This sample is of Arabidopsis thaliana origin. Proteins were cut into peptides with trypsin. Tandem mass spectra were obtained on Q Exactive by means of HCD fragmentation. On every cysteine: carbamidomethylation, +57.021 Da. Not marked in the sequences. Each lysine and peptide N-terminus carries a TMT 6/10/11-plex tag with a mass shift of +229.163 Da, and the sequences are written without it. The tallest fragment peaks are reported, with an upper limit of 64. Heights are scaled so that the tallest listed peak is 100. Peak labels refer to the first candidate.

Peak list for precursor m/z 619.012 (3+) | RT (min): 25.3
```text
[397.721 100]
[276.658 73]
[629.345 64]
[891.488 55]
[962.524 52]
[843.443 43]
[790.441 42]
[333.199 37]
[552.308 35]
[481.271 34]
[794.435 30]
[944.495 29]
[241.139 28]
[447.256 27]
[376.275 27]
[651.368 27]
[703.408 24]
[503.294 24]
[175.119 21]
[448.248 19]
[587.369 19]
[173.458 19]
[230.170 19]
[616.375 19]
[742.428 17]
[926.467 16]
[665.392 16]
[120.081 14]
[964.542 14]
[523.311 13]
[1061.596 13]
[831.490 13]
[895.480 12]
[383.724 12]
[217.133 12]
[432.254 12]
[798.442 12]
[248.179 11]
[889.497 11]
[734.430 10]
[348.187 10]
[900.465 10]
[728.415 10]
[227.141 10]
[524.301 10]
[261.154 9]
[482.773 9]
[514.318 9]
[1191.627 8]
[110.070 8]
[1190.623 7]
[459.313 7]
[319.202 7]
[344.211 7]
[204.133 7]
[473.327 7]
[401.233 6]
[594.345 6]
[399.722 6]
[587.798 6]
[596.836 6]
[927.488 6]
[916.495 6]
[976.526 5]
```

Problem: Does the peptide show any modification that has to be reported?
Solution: None.

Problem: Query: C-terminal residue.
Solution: Arginine (R)

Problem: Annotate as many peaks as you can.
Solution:
- 397.721: b5 2+
- 276.658: b3 2+
- 891.488: y9
- 962.524: y10
- 790.441: y8
- 333.199: b4 2+
- 552.308: b3
- 481.271: b2
- 794.435: b5
- 241.139: b2 2+
- 447.256: b6 2+
- 703.408: y7
- 503.294: y5
- 175.119: y1
- 230.170: whole tag
- 616.375: y6
- 665.392: b4
- 964.542: b7
- 1061.596: y11
- 432.254: y4
- 482.773: b7 2+
- 110.070: immonium H
- 344.211: b1

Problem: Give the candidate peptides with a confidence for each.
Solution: NHALEVATSSLASVAR (very strong)

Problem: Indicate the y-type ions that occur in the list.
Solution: y1, y4, y5, y6, y7, y8, y9, y10 and y11.